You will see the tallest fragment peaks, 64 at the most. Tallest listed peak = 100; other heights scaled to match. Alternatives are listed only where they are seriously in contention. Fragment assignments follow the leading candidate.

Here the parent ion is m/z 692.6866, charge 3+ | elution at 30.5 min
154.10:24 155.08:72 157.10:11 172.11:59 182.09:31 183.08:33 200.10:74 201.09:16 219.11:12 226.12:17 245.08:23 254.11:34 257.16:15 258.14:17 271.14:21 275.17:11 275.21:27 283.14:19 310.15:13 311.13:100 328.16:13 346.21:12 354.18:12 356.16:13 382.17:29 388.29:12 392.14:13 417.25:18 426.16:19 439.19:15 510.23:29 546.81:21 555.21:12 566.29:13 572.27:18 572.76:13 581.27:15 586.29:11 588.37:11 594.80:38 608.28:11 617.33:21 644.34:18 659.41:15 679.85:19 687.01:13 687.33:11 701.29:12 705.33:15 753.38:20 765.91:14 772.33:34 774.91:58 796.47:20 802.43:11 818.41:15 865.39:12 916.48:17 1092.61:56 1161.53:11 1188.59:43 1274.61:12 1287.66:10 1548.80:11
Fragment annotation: 275.21 y2; 388.29 y3; 588.37 y5; 659.41 y6; 796.47 y7; 1092.61 y10; 546.81 y10²⁺; 1548.80 y15; 774.91 y15²⁺; 200.10 b2; 271.14 b3; 328.16 b4; 765.91 y15-H2O²⁺; 182.09 b2-H2O; 183.08 b2-NH3; 254.11 b3-NH3; 310.15 b4-H2O; 311.13 b4-NH3; 382.17 b5-NH3; 510.23 b6-H2O; 865.39 b10-H2O; 172.11 a2; 687.01 precursor-NH3³⁺; 201.09 internal-AE; 356.16 internal-PSGN
Top hit: QAAGAEPSGNTPAQHAAEIKK, probability 99%
PTMs: none; Chemical formula: C87H142N28O31; Monoisotopic mass: 2075.0396 Da; Precursor error: -0.8 ppm; Explained intensity: 51%; Cleavages seen: 10 of 20; Order not shown by the fragments: Q1-A2, A5-E6, P7-T11, P12-Q14, A17-E18

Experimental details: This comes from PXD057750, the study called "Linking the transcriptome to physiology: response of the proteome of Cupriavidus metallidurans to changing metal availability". Taxonomy: Cupriavidus metallidurans CH34. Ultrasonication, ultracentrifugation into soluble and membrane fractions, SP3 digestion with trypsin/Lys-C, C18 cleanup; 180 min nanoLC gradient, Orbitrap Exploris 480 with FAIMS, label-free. The sample: medium: Tris-buffered mineral salt medium with sodium gluconate. Digestion: trypsin. Spectra were recorded on Orbitrap Exploris 480 using HCD fragmentation.